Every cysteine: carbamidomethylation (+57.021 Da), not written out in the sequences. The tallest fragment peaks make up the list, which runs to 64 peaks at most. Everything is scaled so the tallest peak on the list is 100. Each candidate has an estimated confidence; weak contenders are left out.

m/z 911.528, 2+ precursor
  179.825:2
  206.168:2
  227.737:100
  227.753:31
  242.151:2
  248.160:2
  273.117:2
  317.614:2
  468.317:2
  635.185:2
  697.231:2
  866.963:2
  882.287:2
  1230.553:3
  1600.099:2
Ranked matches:
- LGAILGNTIFASFVGITK, toss-up, 60%
- other, toss-up, 40%
Neutral mass: 1821.041 Da
Annotation:
ion	m/z
b3	242.151
y2	248.160
b5	468.317

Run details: Enzyme: trypsin. Fragmentation was carried out by HCD.